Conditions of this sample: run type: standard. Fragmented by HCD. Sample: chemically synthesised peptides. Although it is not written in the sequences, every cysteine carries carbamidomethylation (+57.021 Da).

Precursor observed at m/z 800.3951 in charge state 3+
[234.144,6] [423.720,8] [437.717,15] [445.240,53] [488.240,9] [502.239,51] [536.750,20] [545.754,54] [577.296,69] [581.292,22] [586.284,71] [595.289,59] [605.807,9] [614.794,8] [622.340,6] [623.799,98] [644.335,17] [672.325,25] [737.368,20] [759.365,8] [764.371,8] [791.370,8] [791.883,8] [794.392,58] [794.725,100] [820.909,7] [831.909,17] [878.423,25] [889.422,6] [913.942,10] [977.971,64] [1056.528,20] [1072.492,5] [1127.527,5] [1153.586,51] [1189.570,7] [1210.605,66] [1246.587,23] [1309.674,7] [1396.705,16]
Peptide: RQLSHDHESVGPPSLDAQPNSK - almost certain, 99%
Chemical formula: C100H159N33O36; Precursor mass error: +0.4 ppm; Matched intensity: 97%
Peaks accounted for: precursor-17^3 = 794.725, b11^2 = 623.799, b10-18^2 = 586.284, y11^2 = 577.296, y12 = 1210.605, b18^2 = 977.971, b10^2 = 595.289, precursor-18^3 = 794.392, b9^2 = 545.754, y4 = 445.240, y11 = 1153.586, b8^2 = 502.239, b12^2 = 672.325, b16^2 = 878.423, b11 = 1246.587, int PPSLDA = 581.292, b9-18^2 = 536.750, y10 = 1056.528, b6 = 737.368, y6 = 644.335, y16^2 = 831.909, y14 = 1396.705, b7^2 = 437.717, b17^2 = 913.942, y12^2 = 605.807, y7 = 759.365, b14^2 = 764.371, b11-18^2 = 614.794, b10 = 1189.570, b15^2 = 820.909, y13 = 1309.674, b5 = 622.340, y17^2 = 889.422, y2 = 234.144, b9-18 = 1072.492